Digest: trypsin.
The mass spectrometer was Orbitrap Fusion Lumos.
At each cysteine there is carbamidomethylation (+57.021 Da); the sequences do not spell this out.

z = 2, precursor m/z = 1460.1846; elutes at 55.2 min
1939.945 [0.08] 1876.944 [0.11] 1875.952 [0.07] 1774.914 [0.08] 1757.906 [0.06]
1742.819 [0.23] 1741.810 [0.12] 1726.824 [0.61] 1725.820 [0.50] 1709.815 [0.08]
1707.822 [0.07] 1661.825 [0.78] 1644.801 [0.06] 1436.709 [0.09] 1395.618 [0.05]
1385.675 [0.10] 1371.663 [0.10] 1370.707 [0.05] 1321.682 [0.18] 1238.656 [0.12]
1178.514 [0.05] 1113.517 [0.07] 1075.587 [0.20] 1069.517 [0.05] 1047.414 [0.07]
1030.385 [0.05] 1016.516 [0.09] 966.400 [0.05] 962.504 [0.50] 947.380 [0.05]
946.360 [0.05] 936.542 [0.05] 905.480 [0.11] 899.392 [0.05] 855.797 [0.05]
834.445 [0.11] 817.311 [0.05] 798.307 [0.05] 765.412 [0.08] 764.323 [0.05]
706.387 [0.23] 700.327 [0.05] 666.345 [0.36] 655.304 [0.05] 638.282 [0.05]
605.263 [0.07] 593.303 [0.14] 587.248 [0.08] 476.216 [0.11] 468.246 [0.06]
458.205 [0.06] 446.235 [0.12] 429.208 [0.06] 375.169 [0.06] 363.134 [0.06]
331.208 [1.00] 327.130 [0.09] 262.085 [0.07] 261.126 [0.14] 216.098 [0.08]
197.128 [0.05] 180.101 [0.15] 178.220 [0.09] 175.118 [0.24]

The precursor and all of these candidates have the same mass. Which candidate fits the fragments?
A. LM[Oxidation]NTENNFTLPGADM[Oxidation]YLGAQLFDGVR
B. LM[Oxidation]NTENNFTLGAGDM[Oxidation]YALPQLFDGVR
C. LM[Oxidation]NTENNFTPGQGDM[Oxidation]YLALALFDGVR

Option A: LM[Oxidation]NTENNFTLPGADM[Oxidation]YLGAQLFDGVR.

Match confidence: 99%
Assignments:
y1: 175.118
b2-CH4SO: 197.128
internal NT: 216.098
b2: 261.126
internal M[Oxidation]N: 262.085
y3: 331.208
internal M[Oxidation]NT: 363.134
b3: 375.169
y4-NH3: 429.208
y4: 446.235
b4-H2O: 458.205
b4: 476.216
b5-H2O: 587.248
y5: 593.303
b5: 605.263
b6-CH4SO: 655.304
y6: 706.387
y7: 834.445
y8: 905.480
y9: 962.504
y10: 1075.587
y11: 1238.656
y12-CH4SO: 1321.682
y12: 1385.675
y13-CH4SO: 1436.709
y16-CH4SO: 1661.825
y16-H2O: 1707.822
y16: 1725.820
y16 isotope: 1726.824
y17-CH4SO: 1774.914
y18-CH4SO: 1875.952
y18-CH4SO isotope: 1876.944
y18: 1939.945